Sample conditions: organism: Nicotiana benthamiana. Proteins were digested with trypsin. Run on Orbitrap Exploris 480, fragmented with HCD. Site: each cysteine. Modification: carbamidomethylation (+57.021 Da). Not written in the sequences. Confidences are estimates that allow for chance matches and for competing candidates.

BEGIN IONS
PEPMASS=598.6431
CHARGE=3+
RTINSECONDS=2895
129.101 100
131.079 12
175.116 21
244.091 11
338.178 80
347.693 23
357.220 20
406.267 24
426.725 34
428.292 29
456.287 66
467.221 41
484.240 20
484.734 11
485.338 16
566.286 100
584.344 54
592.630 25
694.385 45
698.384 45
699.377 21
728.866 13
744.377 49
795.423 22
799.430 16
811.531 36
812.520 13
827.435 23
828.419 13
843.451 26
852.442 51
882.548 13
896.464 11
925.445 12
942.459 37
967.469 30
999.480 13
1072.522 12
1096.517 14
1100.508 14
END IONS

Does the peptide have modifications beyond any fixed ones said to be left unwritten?
None.

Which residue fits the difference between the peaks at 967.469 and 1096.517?
They sit 129.048 apart, and that matches glutamate (E) (residue mass 129.043).

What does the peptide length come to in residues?
15 residues.

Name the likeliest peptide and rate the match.
RISVQNEDGTKVEYR
P(correct): 0.99

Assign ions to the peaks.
{"y1": 175.12, "y2": 338.18, "y3": 467.22, "y4": 566.29, "y5": 694.39, "y5++": 347.69, "y6": 795.42, "y7": 852.44, "y7++": 426.73, "y8": 967.47, "y8++": 484.24, "y9": 1096.52, "b3": 357.22, "b4": 456.29, "b5": 584.34, "b6": 698.38, "b7": 827.44, "b8": 942.46, "b9": 999.48, "b10": 1100.51, "b13++": 728.87, "a4": 428.29, "a7": 799.43, "a10": 1072.52, "prec-H2O+++": 592.63, "int. NE": 244.09}

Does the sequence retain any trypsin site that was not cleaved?
2 missed: after R1 and K11.

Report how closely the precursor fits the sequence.
That is an error of +0.4 ppm, since the calculated m/z is 598.6429.

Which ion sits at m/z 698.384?
m/z 698.384 is b6: the first 6 residues (RISVQN), charge 1+.